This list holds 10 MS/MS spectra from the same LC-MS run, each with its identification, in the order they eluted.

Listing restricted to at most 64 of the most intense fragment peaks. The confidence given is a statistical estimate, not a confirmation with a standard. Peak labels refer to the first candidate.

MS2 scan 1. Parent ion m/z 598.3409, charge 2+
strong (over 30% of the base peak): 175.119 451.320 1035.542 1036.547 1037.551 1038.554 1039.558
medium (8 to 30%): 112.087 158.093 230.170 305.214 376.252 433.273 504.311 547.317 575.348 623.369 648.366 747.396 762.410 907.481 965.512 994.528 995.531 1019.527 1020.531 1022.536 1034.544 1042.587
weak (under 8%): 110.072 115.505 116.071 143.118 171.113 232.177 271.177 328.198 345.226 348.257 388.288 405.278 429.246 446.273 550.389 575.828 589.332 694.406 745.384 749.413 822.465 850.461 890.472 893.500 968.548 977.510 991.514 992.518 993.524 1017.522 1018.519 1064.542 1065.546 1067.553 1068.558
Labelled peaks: y1 175.119, whole tag 305.214, y1-NH3 158.093, b1 433.273, b2 547.317, b3 648.366, b6 907.481, y7 762.410, immonium R-NH3 112.087, y3 345.226, y4 446.273, y3-NH3 328.198, y7-NH3 745.384, y4-NH3 429.246, b4 749.413, a5 822.465, y2-NH3 271.177, b5 850.461, a1 405.278, prec-NH3²⁺ 589.332
Possible identities:
1) (tmtpro)-QNTTTGLR as its M+1 isotope (0.99)
Molecular formula: C43[13C]7H88N14[15N]2O17; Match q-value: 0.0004

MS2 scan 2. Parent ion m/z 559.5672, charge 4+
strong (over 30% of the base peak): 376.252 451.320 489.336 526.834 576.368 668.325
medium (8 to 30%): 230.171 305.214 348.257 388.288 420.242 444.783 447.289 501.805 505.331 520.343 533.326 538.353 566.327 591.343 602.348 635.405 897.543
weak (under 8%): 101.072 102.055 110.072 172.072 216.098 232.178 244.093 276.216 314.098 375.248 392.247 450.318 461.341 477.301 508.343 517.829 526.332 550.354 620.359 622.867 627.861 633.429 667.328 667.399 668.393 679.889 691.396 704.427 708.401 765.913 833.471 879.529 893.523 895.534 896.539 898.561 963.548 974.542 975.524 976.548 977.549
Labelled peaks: y1 451.320, b1 376.252, b3 576.368, b2 489.336, whole tag 305.214, y7²⁺ 566.327, a1 348.257, y2-H2O 520.343, y5²⁺ 444.783, y2 538.353, y6²⁺ 501.805, y3 635.405, immonium Q 101.072, b4 704.427, y8²⁺ 622.867, immonium E 102.055, y11²⁺ 765.913, y10²⁺ 708.401, internal SQ 216.098, a2 461.341, y9²⁺ 679.889, internal QN(deam) 244.093, internal GN 172.072
Possible identities:
1) (tmtpro)-ALSQN(deam)GNIENPRPSK(tmtpro) as its M+1 isotope (0.90)
Molecular formula: C83[13C]14H162N24[15N]4O31

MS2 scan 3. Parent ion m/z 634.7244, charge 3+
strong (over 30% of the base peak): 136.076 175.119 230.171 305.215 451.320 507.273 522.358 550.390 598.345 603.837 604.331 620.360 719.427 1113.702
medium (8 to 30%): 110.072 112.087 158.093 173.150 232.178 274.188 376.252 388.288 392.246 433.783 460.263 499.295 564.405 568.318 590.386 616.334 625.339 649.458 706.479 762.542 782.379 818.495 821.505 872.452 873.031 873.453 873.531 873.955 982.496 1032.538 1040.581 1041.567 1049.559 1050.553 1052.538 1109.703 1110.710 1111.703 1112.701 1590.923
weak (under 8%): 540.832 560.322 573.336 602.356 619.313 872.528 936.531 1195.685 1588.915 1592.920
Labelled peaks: y1 451.320, whole tag 305.215, y2 522.358, b5²⁺ 598.345, y4 706.479, b2²⁺ 433.783, y5 821.505, b5 1195.685, b4²⁺ 540.832, y6 936.531
Possible identities:
1) (tmtpro)-K(tmtpro)EVDDAIAK(tmtpro) as its M+1 isotope (0.99)
Molecular formula: C66[13C]21H148N14[15N]6O25; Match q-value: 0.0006

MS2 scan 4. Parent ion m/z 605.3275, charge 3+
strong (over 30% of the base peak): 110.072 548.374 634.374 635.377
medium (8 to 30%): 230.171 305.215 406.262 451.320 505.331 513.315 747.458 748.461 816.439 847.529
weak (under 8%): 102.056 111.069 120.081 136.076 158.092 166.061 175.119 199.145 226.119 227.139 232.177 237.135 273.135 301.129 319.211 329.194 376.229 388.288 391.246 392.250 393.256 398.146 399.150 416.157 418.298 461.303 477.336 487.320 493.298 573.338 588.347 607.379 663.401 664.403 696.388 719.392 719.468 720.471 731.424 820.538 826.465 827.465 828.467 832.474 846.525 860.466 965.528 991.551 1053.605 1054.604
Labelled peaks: immonium H 110.072, b2 505.331, y7 816.439, whole tag 305.215, y1 175.119, immonium E 102.056, b1 418.298, b5 860.466, b4 731.424, y6 719.392, y5 588.347, b2-H2O 487.320, a5 832.474, a2 477.336, y1-NH3 158.092
Possible identities:
1) (tmtpro)-LSPEEHPMSVLNR as its M+1 isotope (0.95)
Molecular formula: C72[13C]7H130N20[15N]2O24S; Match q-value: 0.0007

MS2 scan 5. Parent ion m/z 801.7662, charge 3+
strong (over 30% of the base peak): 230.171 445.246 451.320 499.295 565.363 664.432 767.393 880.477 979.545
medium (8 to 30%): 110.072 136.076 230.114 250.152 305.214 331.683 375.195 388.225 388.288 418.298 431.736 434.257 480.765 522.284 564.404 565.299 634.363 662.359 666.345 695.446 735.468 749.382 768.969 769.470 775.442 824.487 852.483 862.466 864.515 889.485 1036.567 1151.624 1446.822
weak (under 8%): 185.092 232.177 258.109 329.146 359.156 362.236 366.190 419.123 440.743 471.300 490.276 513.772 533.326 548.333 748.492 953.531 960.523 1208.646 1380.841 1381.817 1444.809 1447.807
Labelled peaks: y1 451.320, y2 565.363, b5 880.477, b4 767.393, b6 979.545, y3 664.432, whole tag 305.214, b4-H2O 749.382, y4 735.468, b1 434.257, b5-H2O 862.466, b3 666.345, y5 864.515, internal TQ 230.114, a5 852.483, b2 565.299, b7 1036.567, internal QE 258.109, internal TQE 359.156, internal QEA 329.146, y2-NH3 548.333
Possible identities:
1) (tmtpro)-EMTTIVGDGTTQEAVNK(tmtpro) as its M+1 isotope (0.99)
Molecular formula: C89[13C]14H174N22[15N]4O36S; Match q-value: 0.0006

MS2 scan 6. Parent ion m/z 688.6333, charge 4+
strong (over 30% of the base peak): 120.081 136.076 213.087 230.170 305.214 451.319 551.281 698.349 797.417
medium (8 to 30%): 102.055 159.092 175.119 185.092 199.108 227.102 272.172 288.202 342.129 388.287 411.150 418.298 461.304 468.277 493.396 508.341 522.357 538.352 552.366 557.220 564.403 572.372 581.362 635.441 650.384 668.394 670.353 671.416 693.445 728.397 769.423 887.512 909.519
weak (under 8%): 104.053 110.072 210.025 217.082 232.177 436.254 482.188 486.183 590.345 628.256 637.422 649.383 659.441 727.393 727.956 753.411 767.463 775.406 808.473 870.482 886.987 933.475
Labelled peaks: y1 451.319, b3 698.349, b2 551.281, b4 797.417, immonium F 120.081, whole tag 305.214, internal PDE 342.129, y2 564.403, a4 769.423, a3 670.353, immonium E 102.055, y6²⁺ 671.416, y3 693.445, y5 909.519, internal K(tmtpro)TD isotope 650.384, internal K(tmtpro)TD 649.383, b1 436.254, immonium M 104.053, y7²⁺ 727.956, y4 808.473
Possible identities:
1) (tmtpro)-MDFVPDESAIK(tmtpro)TDEIK(tmtpro) as its M+1 isotope (0.99)
Molecular formula: C104[13C]21H203N21[15N]6O38S; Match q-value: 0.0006

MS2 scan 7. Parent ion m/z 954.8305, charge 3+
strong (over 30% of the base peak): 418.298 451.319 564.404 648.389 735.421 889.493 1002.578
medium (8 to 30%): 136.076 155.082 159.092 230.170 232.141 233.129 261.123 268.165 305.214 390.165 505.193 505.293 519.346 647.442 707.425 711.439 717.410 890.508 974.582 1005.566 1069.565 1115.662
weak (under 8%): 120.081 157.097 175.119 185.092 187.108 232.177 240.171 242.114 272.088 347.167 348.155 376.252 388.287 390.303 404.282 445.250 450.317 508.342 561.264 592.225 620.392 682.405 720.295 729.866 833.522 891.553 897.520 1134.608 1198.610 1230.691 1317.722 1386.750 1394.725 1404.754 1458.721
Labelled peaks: y1 451.319, b4 735.421, b6 889.493, y2 564.404, b7 1002.578, b3 648.389, b1 418.298, y3-CH4SO 647.442, y3 711.439, internal PY-CO 233.129, b8 1115.662, whole tag 305.214, immonium Y 136.076, a7 974.582, internal PYED 505.193, immonium W 159.092, internal PY 261.123, b2 519.346, internal PYE 390.165, b4-H2O 717.410, internal PG 155.082, internal PGL 268.165, y6-CH4SO 1005.566, a4 707.425, y6 1069.565, a1 390.303, internal SP 185.092, y9²⁺ 729.866, y9-CH4SO 1394.725, b9 1230.691, b10 1317.722, y4-CH4SO 833.522, y7-CH4SO 1134.608, internal SP-CO 157.097, y4 897.520, b11 1404.754, y7 1198.610, a3 620.392, internal SPY 348.155, internal SPG 242.114, b11-H2O 1386.750, y9 1458.721
Possible identities:
1) (tmtpro)-LTESPGLIN(deam)SSPYEDGWM(ox)IK(tmtpro) (0.99)
Molecular formula: C116[13C]14H202N24[15N]4O41S; Mass error: +1.5 ppm; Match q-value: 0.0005

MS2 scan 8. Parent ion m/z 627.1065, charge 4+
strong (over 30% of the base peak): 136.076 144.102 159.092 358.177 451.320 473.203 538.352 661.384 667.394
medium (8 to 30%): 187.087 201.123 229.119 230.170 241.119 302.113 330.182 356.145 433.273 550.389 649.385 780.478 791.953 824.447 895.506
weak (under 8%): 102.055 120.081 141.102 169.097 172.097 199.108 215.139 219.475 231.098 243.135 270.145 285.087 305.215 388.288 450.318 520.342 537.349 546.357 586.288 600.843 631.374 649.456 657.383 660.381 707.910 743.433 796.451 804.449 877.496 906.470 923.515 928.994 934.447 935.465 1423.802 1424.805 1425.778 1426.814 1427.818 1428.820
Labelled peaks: y1 451.320, b3 661.384, immonium Y 136.076, b4 824.447, y12²⁺ 791.953, b1 433.273, y2 550.389, whole tag 305.215, a4 796.451, b2 546.357, y10²⁺ 707.910, immonium E 102.055, b5 923.515, y11²⁺ 743.433, internal PAT 270.145, y9²⁺ 657.383, y8²⁺ 600.843, y3 649.456
Possible identities:
1) (tmtpro)-QLDYVPATISALEEVVK(tmtpro) plus a sodium ion in place of a proton (+21.982 Da), site not determined (0.90)

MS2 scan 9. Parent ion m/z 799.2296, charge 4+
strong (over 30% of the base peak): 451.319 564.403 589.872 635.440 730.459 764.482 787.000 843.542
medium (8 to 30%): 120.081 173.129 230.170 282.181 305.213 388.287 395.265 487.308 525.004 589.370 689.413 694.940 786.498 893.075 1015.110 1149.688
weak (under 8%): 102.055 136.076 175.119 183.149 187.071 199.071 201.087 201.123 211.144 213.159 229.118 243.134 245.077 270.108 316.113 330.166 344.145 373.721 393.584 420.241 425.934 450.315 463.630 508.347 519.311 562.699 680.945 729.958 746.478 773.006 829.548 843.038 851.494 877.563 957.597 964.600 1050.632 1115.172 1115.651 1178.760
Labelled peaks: b6²⁺ 589.872, y1 451.319, b10²⁺ 787.000, b9²⁺ 730.459, y2 564.403, b11²⁺ 843.542, y3 635.440, y4 764.482, b8²⁺ 694.940, b14²⁺ 1015.110, internal PIA 282.181, b12²⁺ 893.075, b4 689.413, internal SI-CO 173.129, internal PIAL 395.265, whole tag 305.213, b13²⁺ 957.597, b1 420.241, internal AE 201.087, internal PI-CO 183.149, y4-H2O 746.478, internal SI 201.123, y6 964.600, internal VED 344.145, internal IE 243.134, b15²⁺ 1050.632, internal PIALI 508.347, y5 877.563, internal VE 229.118, b2 519.311, immonium E 102.055, internal EDA 316.113, internal PI 211.144, internal DA 187.071, internal ED 245.077, internal ESI 330.166, internal IV 213.159
Possible identities:
1) (tmtpro)-DVAVGK(tmtpro)PIALIVEDAESIEAIK(tmtpro) as its M+1 isotope (0.99)
Molecular formula: C126[13C]21H249N27[15N]6O43; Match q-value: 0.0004

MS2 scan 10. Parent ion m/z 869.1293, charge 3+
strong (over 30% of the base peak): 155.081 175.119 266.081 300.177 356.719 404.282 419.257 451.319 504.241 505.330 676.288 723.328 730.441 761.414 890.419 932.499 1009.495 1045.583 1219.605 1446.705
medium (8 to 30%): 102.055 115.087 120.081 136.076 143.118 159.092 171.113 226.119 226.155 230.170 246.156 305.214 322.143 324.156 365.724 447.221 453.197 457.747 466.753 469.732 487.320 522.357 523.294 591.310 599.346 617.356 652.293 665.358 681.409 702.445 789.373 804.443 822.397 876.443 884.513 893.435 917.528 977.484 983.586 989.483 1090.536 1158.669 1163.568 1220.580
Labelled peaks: b6 932.499, b4 730.441, y1 175.119, y6 676.288, b1 419.257, y8 890.419, b7 1045.583, y14 1446.705, y4 504.241, b3 617.356, y10 1090.536, y2 246.156, b3-H2O 599.346, whole tag 305.214, a4 702.445, b8 1158.669, y9 989.483, y7 789.373, immonium E 102.055
Possible identities:
1) (tmtpro)-NPTLSDLIGGIETVTLGDEEAR as its M+1 isotope (0.99)
Molecular formula: C105[13C]7H187N27[15N]2O41; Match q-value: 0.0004

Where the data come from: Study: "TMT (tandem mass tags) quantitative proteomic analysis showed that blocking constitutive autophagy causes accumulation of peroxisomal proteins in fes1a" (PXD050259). The sample comes from Arabidopsis thaliana. The sample: material: seedlings; medium: MS solid medium. The digest was prepared with trypsin. Mass spectrometer Q Exactive HF, fragmentation HCD.